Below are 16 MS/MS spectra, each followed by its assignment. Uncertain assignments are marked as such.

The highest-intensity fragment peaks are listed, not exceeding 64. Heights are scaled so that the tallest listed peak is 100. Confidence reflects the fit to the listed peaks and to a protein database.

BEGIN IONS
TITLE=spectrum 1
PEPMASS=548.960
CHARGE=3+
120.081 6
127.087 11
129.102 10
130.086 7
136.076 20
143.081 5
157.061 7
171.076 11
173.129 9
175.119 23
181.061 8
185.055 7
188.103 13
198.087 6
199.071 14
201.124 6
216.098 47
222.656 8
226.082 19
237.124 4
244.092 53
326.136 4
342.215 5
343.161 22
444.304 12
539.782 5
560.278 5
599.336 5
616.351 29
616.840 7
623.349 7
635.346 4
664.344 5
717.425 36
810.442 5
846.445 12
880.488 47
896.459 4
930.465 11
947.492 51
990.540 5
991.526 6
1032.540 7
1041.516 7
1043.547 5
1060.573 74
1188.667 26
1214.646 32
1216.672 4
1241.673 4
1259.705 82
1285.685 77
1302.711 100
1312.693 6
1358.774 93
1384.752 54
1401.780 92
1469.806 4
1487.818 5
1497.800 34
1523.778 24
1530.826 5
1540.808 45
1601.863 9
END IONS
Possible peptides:
1. NEVAK[Carbamyl]ITTEGDLRR (0.85)
Formula: C67H117N23O25; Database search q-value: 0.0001; Neutral mass: 1643.858 Da
Fragment matches: 175.119 (y1); 216.098 (a2); 222.656 (y3++); 226.082 (b2-H2O); 244.092 (b2); 326.136 (b3-NH3); 342.215 (int VAK[Carbamyl]); 343.161 (b3); 444.304 (y3); 616.351 (y5); 846.445 (y7); 930.465 (y8-NH3); 947.492 (y8); 1043.547 (y9-NH3); 1060.573 (y9); 1214.646 (y10-NH3); 1285.685 (y11-NH3); 1302.711 (y11); 1384.752 (y12-NH3); 1401.780 (y12); 1530.826 (y13)

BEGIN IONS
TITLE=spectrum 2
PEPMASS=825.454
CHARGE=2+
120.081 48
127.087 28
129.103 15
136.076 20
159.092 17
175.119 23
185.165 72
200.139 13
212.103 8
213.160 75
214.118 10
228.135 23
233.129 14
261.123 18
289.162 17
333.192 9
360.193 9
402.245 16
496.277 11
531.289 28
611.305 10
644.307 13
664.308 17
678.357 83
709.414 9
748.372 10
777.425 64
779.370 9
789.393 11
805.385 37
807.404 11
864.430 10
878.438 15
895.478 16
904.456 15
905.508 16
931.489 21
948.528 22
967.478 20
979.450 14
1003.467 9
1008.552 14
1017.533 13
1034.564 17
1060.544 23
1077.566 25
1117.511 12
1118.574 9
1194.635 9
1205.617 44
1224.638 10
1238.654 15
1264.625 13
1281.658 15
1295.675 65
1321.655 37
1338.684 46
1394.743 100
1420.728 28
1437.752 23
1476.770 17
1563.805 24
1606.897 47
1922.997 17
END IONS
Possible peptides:
1. LVVGGFEK[Carbamyl]VFEINR (0.90)
Formula: C76H120N20O21; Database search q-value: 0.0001; Neutral mass: 1648.893 Da
Fragment matches: 120.081 (imm. F); 175.119 (y1); 185.165 (a2); 200.139 (int IN-CO); 213.160 (b2); 214.118 (int VGG); 228.135 (int IN); 289.162 (y2); 402.245 (y3); 531.289 (y4); 678.357 (y5); 777.425 (y6); 948.528 (y7); 1060.544 (y8-NH3); 1077.566 (y8); 1224.638 (y9); 1264.625 (y10-NH3); 1281.658 (y10); 1321.655 (y11-NH3); 1338.684 (y11); 1420.728 (y12-NH3); 1437.752 (y12)

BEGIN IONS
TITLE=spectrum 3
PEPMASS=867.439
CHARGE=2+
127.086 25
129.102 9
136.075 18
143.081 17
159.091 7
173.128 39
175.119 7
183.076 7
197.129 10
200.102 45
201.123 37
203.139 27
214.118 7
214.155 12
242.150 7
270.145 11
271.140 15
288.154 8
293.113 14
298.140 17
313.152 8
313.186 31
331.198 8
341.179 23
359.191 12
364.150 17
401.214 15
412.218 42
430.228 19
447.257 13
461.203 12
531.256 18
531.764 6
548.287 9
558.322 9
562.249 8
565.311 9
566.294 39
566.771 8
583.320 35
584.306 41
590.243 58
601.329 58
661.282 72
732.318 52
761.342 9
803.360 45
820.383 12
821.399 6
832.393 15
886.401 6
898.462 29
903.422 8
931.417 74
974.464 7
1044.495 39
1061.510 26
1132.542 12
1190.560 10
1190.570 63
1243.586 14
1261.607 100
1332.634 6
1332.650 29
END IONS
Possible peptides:
1. TVSAAK[Carbamyl]PAEYEAAAQIA (0.90)
Formula: C75H120N20O27; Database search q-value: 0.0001; Neutral mass: 1732.863 Da
Fragment matches: 136.075 (imm. Y); 143.081 (int AA); 173.128 (a2); 200.102 (int AQ); 201.123 (b2); 203.139 (y2); 214.118 (int AAA); 214.155 (int QI-CO); 242.150 (int QI); 270.145 (b3-H2O); 271.140 (int AAQ); 288.154 (b3); 293.113 (int EY); 298.140 (int PAE); 313.186 (y3-H2O); 331.198 (y3); 341.179 (b4-H2O); 359.191 (b4); 364.150 (int AEY); 401.214 (int SAAK[Carbamyl]); 412.218 (b5-H2O); 430.228 (b5); 461.203 (int PAEY); 583.320 (b6-H2O); 584.306 (b6-NH3); 590.243 (int PAEYE); 601.329 (b6); 661.282 (int PAEYEA); 898.462 (b9); 1044.495 (b10-NH3); 1190.570 (b11); 1243.586 (b12-H2O); 1261.607 (b12); 1332.650 (b13)

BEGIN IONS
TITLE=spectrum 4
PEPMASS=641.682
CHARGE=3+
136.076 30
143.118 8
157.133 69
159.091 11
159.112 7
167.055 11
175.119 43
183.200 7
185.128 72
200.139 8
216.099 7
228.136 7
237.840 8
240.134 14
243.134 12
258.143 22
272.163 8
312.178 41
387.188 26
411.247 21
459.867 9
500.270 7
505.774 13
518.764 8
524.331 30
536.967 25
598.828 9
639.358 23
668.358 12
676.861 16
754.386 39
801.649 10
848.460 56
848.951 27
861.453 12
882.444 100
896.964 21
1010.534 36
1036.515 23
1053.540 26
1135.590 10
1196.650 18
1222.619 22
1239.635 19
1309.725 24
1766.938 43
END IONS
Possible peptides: not identified
Neutral mass: 1922.024 Da

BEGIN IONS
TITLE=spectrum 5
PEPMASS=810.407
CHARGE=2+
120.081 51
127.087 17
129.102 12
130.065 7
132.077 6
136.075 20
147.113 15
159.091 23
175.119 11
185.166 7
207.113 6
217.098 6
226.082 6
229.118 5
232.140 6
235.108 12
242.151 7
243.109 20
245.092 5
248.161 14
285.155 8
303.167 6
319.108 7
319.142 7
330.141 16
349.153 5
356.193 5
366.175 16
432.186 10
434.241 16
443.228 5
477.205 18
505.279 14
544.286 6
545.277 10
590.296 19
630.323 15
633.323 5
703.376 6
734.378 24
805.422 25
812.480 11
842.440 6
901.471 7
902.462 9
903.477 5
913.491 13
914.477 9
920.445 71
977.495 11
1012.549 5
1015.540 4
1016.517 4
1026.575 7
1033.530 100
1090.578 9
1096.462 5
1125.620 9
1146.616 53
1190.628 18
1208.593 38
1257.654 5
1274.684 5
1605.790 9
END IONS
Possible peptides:
1. [Carbamyl]-M[Oxidation]QLSSLTAVSPVDGR (0.40)
Neutral mass: 1618.799 Da
Fragment matches: 175.119 (y1); 232.140 (y2); 319.108 (b2); 330.141 (y3-NH3); 356.193 (y7-H2O++); 432.186 (b3); 630.323 (y6); 901.471 (y9)

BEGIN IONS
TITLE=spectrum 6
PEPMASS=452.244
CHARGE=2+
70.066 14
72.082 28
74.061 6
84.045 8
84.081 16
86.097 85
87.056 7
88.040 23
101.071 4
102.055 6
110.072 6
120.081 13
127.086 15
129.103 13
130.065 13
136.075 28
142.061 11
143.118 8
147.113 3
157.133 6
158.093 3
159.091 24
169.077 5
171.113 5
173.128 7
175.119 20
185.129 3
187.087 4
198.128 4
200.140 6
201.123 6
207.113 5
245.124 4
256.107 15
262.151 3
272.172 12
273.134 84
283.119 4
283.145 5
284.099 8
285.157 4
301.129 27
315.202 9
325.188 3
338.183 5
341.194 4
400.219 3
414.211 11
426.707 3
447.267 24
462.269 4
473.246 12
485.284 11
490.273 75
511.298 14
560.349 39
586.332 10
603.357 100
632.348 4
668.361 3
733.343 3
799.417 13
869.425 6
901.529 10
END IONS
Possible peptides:
1. NWIGK[Carbamyl]SR (0.90)
Formula: C39H62N14O11; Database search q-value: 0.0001; Neutral mass: 902.473 Da
Fragment matches: 86.097 (imm. L/I); 87.056 (a1); 143.118 (int IG-CO); 158.093 (y1-NH3); 159.091 (imm. W); 171.113 (int IG); 175.119 (y1); 245.124 (y2-NH3); 262.151 (y2); 273.134 (a2); 283.119 (b2-H2O); 301.129 (b2); 414.211 (b3); 473.246 (y4-NH3); 490.273 (y4); 586.332 (y5-NH3); 603.357 (y5)

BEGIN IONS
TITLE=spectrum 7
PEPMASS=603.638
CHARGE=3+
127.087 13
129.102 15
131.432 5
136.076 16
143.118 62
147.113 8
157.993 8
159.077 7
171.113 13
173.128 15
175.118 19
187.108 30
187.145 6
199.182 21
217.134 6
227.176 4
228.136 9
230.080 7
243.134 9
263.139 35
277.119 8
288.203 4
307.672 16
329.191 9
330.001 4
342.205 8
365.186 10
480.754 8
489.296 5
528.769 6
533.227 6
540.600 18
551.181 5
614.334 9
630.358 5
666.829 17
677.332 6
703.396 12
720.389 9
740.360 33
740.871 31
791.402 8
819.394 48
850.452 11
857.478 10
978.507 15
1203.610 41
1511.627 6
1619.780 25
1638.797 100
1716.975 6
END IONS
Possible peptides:
1. GIGTFEFLVDDERPGR via the M+1 peak (0.99)
Formula: C80H122N22O26; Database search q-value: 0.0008; Neutral mass: 1807.892 Da (M+1 peak)
Fragment matches: 143.118 (a2); 171.113 (b2); 175.118 (y1); 228.136 (b3); 307.672 (y5++); 329.191 (y3); 365.186 (y6++); 528.769 (y9++); 614.334 (y5); 666.829 (y11++); 740.360 (b13++); 819.394 (y14++); 1203.610 (y10); 1619.780 (y14-H2O)

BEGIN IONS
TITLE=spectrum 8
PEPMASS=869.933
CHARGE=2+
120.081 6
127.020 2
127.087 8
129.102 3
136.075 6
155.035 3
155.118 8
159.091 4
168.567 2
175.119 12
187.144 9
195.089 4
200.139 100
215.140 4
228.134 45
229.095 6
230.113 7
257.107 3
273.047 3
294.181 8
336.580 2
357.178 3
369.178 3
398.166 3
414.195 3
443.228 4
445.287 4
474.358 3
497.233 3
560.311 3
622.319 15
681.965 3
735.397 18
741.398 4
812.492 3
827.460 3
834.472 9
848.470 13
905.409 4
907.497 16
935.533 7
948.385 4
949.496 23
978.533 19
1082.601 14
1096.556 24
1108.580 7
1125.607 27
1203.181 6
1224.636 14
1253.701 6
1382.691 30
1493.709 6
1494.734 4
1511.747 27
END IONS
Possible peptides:
1. [Carbamidomethyl]-AVEGTQFDVLNDVFK (0.50)
Neutral mass: 1737.851 Da
Fragment matches: 120.081 (imm. F); 129.102 (y1-H2O); 200.139 (a2); 228.134 (b2); 230.113 (int TQ); 294.181 (y2); 357.178 (b3); 414.195 (b4); 497.233 (b5-H2O); 622.319 (y5); 735.397 (y6); 834.472 (y7); 905.409 (b8); 949.496 (y8); 1096.556 (y9); 1224.636 (y10); 1382.691 (y12); 1493.709 (y13-H2O); 1494.734 (y13-NH3); 1511.747 (y13)

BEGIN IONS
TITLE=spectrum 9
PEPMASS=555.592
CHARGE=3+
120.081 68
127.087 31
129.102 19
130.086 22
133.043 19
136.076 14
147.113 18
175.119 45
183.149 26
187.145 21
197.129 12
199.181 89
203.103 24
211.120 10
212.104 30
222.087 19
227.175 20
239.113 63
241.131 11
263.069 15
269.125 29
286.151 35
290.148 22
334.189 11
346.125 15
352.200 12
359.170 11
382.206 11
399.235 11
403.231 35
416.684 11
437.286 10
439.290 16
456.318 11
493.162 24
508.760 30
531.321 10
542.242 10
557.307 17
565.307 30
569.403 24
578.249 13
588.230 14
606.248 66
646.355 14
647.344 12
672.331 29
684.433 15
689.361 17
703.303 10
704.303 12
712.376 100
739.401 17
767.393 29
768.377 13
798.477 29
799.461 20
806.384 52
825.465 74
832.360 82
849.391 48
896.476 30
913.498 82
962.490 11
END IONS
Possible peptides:
1. TEDM[Oxidation]LPIC[Carbamidomethyl]DK[Carbamyl]LDR (0.90)
Formula: C67H113N19O26S2; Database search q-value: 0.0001; Neutral mass: 1663.754 Da
Fragment matches: 133.043 (imm. C(cam)); 175.119 (y1); 203.103 (a2); 290.148 (y2); 346.125 (b3); 403.231 (y3); 416.684 (y6-NH3++); 493.162 (b4); 557.307 (y4-NH3); 578.249 (a5); 588.230 (b5-H2O); 606.248 (b5); 672.331 (y5-NH3); 689.361 (y5); 703.303 (b6); 832.360 (y6-NH3); 849.391 (y6); 962.490 (y7)

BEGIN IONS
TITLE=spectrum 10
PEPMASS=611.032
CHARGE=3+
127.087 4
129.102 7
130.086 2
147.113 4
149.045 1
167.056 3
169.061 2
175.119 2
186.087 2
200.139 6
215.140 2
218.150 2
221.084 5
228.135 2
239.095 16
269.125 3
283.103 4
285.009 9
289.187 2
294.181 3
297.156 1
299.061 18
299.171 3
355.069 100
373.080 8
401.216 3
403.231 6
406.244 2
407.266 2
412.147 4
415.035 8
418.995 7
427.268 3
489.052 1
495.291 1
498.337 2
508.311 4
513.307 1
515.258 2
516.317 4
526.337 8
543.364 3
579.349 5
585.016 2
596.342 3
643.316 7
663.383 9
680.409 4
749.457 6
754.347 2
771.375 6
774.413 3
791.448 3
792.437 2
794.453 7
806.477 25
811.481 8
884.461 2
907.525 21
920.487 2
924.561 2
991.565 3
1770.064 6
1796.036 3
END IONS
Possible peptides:
1. KANIVK[Carbamyl]NLTGGIATLFK (0.90)
Formula: C83H143N23O23; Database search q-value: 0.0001; Neutral mass: 1830.074 Da
Fragment matches: 129.102 (y1-H2O); 130.086 (y1-NH3); 147.113 (y1); 200.139 (b2); 228.135 (int GGI); 294.181 (y2); 297.156 (b3-NH3); 299.171 (int ANI); 406.244 (b7++); 407.266 (y3); 427.268 (b4); 498.337 (a5); 508.311 (y4); 513.307 (b9++); 526.337 (b5); 579.349 (y5); 680.409 (b6-NH3); 749.457 (y7); 794.453 (b7-NH3); 806.477 (y8); 811.481 (b7); 907.525 (y9); 924.561 (b8)

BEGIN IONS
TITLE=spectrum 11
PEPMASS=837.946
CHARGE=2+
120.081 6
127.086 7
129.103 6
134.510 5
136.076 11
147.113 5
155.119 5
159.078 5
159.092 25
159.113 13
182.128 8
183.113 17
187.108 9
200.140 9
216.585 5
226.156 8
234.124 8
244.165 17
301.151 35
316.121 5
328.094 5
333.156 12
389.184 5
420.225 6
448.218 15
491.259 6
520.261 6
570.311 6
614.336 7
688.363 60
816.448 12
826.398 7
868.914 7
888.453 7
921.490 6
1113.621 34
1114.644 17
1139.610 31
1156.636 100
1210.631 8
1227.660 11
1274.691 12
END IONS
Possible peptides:
1. SVNFAPK[Carbamyl]TVPAFEPK (0.85)
Formula: C78H119N19O22; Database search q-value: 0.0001; Neutral mass: 1673.877 Da
Fragment matches: 120.081 (imm. F); 129.103 (y1-H2O); 147.113 (y1); 159.113 (a2); 187.108 (b2); 226.156 (y2-H2O); 244.165 (y2); 301.151 (b3); 333.156 (int NFA); 420.225 (a4); 448.218 (b4); 570.311 (y10-NH3++); 614.336 (y11++); 688.363 (y6); 888.453 (b8); 1139.610 (y10-NH3); 1156.636 (y10); 1210.631 (y11-NH3); 1227.660 (y11)

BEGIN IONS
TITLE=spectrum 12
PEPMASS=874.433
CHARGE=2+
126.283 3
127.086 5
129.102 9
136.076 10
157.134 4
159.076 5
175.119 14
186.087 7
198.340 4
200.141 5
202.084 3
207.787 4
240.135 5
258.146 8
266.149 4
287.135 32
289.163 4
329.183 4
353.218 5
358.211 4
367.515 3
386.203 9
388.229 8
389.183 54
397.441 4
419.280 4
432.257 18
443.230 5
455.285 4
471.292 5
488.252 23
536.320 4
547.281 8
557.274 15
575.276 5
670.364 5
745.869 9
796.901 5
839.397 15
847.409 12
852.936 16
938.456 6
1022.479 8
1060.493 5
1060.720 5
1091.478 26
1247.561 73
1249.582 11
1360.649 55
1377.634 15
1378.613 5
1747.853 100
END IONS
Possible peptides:
1. TGQVLGVEDAC[Carbamidomethyl]LDVNR via the M+2 peak (0.99)
Formula: C71H120N22O27S; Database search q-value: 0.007; Neutral mass: 1746.851 Da (M+2 peak)
Fragment matches: 159.076 (b2); 175.119 (y1); 287.135 (b3); 289.163 (y2); 358.211 (a4); 386.203 (b4); 388.229 (y3); 847.409 (y7); 1091.478 (y9); 1247.561 (y11); 1360.649 (y12)

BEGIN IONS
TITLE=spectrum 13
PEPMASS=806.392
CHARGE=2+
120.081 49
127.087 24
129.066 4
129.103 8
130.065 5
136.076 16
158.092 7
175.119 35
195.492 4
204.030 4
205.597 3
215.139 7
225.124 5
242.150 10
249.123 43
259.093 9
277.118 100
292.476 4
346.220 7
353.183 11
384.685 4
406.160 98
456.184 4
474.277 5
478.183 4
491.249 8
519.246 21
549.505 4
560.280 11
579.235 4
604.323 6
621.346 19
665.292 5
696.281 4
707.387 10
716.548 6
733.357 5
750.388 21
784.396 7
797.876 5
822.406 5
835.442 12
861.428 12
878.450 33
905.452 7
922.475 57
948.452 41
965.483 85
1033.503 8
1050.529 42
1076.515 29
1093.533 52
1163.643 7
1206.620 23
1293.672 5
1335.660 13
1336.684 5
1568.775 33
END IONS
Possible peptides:
1. FEELQSQEFQK[Carbamyl]R (0.90)
Formula: C70H106N20O24; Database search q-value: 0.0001; Neutral mass: 1610.769 Da
Fragment matches: 120.081 (imm. F); 158.092 (y1-NH3); 175.119 (y1); 242.150 (int LQ); 249.123 (a2); 259.093 (int EE); 277.118 (b2); 346.220 (y2); 406.160 (b3); 474.277 (y3); 491.249 (a4); 519.246 (b4); 604.323 (y4-NH3); 621.346 (y4); 733.357 (y5-NH3); 750.388 (y5); 797.876 (prec-NH3++); 861.428 (y6-NH3); 878.450 (y6); 948.452 (y7-NH3); 965.483 (y7); 1076.515 (y8-NH3); 1093.533 (y8); 1206.620 (y9); 1335.660 (y10)

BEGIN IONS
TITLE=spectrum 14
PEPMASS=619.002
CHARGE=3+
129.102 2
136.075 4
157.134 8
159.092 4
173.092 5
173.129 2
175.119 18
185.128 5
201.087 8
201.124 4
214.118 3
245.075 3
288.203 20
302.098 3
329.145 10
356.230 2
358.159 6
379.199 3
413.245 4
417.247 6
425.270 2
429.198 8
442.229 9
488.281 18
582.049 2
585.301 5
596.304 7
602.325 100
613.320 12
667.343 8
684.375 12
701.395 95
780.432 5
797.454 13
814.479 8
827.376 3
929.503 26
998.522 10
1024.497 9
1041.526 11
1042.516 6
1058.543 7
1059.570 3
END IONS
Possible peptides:
1. AEQLK[Carbamyl]ALEDIVNAEIR (0.90)
Formula: C79H135N23O28; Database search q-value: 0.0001; Neutral mass: 1853.984 Da
Fragment matches: 157.134 (int AL-CO); 173.092 (a2); 175.119 (y1); 185.128 (int AL); 201.087 (b2); 214.118 (int VN); 245.075 (int ED); 288.203 (y2); 329.145 (b3); 356.230 (int LK[Carbamyl]A); 358.159 (int LED); 417.247 (y3); 429.198 (int ALED); 442.229 (b4); 488.281 (y4); 585.301 (y5-NH3); 596.304 (b5-NH3); 602.325 (y5); 667.343 (b6-NH3); 684.375 (b6); 701.395 (y6); 780.432 (b7-NH3); 797.454 (b7); 814.479 (y7); 929.503 (y8); 1024.497 (b9-NH3); 1041.526 (b9); 1058.543 (y9)

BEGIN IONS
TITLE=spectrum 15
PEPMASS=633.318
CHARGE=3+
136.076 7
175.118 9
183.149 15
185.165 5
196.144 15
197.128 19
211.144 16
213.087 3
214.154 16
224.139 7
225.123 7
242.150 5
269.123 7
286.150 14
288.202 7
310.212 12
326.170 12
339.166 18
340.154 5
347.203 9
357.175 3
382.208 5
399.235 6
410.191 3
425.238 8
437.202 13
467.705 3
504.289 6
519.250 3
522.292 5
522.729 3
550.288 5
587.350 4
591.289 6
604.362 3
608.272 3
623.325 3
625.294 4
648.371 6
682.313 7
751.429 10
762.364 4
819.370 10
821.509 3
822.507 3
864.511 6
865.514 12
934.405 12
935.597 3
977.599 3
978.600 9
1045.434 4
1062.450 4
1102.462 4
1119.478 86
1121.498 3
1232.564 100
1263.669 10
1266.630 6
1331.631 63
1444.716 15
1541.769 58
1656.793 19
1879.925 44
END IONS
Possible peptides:
1. QLDPLVIGQDHYD[Carbamidomethyl]TAR (0.60)
2. QLDPLVIGQDH[Carbamidomethyl]YDTAR (0.15)
Neutral mass: 1896.932 Da
Fragment matches, taking the likeliest candidate: 136.076 (imm. Y); 175.118 (y1); 183.149 (int PL-CO); 211.144 (int PL); 213.087 (int DP); 214.154 (a2); 224.139 (b2-H2O); 225.123 (b2-NH3); 242.150 (b2); 310.212 (int PLV); 326.170 (int LDP); 339.166 (b3-H2O); 347.203 (y3); 357.175 (b3); 410.191 (y6++); 425.238 (int DPLV); 437.202 (b4-NH3); 467.705 (y7++); 519.250 (y4); 522.729 (y8-H2O++); 550.288 (b5-NH3); 608.272 (y10-NH3++); 648.371 (b6-H2O); 682.313 (y5); 819.370 (y6); 934.405 (y7); 1045.434 (y8-NH3); 1062.450 (y8); 1102.462 (y9-NH3); 1119.478 (y9); 1232.564 (y10); 1331.631 (y11); 1444.716 (y12); 1541.769 (y13); 1656.793 (y14)

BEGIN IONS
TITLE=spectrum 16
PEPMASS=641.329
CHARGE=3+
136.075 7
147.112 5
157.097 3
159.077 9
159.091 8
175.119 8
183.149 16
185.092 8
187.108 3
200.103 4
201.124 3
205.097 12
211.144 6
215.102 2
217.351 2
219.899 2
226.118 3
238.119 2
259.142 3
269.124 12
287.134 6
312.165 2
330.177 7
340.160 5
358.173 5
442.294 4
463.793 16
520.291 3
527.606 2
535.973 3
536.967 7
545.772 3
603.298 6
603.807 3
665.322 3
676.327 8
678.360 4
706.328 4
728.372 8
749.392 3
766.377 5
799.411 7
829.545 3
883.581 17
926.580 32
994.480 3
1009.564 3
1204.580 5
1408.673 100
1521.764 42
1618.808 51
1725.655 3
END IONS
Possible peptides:
1. FGVPLGFGGPH[Carbamidomethyl]AAYFATR (0.70)
Neutral mass: 1920.965 Da
Fragment matches: 136.075 (imm. Y); 157.097 (int GV); 175.119 (y1); 183.149 (int PL-CO); 205.097 (b2); 211.144 (int PL); 259.142 (y2-NH3); 330.177 (y3-NH3); 545.772 (y9++); 676.327 (y12++); 728.372 (y6); 799.411 (y7); 1204.580 (y11); 1408.673 (y13); 1521.764 (y14); 1618.808 (y15)

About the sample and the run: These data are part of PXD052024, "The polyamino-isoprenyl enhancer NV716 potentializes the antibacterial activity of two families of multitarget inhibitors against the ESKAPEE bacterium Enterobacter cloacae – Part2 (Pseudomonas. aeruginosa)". The sample was sourced from Pseudomonas aeruginosa BWHPSA046. Cleavage enzyme: trypsin. Instrument used: Q Exactive Plus. Fragment m/z values are singly charged equivalents where a charge could be assigned, and as recorded otherwise.